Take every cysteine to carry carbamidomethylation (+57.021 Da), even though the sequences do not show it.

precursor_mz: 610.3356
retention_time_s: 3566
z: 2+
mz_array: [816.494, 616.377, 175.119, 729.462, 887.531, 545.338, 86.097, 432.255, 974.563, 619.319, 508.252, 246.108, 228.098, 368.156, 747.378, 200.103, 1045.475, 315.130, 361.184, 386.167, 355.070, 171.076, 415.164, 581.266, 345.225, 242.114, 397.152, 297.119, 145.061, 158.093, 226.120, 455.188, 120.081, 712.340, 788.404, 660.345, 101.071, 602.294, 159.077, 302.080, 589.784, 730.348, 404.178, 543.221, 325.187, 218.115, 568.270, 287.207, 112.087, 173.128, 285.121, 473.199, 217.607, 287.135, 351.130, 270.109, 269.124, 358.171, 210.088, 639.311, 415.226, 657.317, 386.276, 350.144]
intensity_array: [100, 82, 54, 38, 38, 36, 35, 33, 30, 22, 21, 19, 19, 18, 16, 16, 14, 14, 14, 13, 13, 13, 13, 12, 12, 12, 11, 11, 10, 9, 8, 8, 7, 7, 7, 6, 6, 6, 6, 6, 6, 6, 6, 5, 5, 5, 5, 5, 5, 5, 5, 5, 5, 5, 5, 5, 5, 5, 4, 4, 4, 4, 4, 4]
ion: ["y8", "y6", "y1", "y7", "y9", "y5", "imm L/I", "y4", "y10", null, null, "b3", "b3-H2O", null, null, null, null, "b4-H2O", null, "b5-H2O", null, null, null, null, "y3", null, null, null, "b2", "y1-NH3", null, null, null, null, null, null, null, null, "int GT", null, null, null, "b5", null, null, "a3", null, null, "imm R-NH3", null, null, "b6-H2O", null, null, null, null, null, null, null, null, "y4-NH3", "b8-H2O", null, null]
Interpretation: SGTSASLAISGLR - very high, 99%
Molecular formula: C50H90N16O19
Explained intensity: 62%
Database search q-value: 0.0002
Observed mass: 1218.657 Da
Residues whose order the peaks leave open: S1-G2, G11-L12

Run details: Origin (species): Homo sapiens. Experimental condition: material: wound fluid; clinical group: fingertip amputation wound; treatment: silicone finger cap. The proteins had been digested by trypsin. Instrument: Q Exactive HF.